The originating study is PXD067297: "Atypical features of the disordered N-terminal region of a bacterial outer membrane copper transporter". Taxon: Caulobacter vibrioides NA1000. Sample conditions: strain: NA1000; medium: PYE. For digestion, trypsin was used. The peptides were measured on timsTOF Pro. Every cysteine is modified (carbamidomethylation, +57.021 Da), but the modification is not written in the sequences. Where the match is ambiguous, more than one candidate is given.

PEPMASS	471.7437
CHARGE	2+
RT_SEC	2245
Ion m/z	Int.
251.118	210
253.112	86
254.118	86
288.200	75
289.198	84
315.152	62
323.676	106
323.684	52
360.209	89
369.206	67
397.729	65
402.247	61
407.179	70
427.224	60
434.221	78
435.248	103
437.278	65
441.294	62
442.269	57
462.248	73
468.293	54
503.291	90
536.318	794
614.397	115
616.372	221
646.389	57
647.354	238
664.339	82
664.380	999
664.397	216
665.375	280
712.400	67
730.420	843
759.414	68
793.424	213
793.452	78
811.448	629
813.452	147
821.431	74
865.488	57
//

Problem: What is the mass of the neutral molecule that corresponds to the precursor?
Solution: Result 941.473 Da; calc: (m/z − 1.00728) × 2.

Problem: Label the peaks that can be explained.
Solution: {"288.20": "y2 +LR", "536.32": "y4 +TF", "664.38": "y5 +Q", "811.45": "y6 +F", "407.18": "b3 +MFQ", "647.35": "y5-NH3", "323.68": "y5-H2O++", "793.42": "y6-H2O", "251.12": "a2"}

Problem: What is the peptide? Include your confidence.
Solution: MFQTFLR, probability 95%

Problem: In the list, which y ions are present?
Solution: y2, y4, y5 and y6.

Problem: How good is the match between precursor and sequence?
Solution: By calculation the m/z is 471.7469, which means an error of -6.8 ppm.

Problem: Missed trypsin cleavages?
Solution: Missed cleavages: none.